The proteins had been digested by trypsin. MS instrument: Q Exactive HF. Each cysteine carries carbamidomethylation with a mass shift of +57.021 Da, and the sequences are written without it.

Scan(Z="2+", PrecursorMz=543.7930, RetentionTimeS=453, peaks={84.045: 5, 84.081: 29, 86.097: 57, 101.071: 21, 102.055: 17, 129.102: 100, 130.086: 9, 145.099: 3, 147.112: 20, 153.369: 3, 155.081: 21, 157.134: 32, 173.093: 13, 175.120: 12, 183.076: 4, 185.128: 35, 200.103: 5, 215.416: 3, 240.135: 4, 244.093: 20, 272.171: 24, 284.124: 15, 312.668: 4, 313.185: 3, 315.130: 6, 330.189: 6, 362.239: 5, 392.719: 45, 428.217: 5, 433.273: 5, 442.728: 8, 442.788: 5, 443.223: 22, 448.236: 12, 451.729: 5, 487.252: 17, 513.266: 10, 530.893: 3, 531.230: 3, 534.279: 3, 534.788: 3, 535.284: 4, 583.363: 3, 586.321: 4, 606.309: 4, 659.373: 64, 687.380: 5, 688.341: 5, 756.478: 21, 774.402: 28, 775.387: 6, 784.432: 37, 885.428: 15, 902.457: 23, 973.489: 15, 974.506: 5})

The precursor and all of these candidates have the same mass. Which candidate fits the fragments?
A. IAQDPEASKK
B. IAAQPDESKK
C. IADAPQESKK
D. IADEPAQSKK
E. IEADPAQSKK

Answer: A

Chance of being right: 0.99
Peak labels: imm E-H2O 84.045, imm K-NH3 84.081, imm L/I 86.097, imm Q 101.071, imm E 102.055, y1-H2O+ 129.102, y1-NH3+ 130.086, y1+ 147.112, a2+ 157.134, b2+ 185.128, internal-AQ 200.103, internal-QD 244.093, b3+ 313.185, internal-AQD 315.130, y6++ 330.189, y3+ 362.239, b4+ 428.217, y4+ 433.273, y8-H2O++ 442.728, y8-NH3++ 443.223, y8++ 451.729, y9++ 487.252, internal-PEASK 513.266, precursor-H2O++ 534.788, precursor-NH3++ 535.284, y6+ 659.373, y7+ 774.402, y8-NH3+ 885.428, y8+ 902.457, y9+ 973.489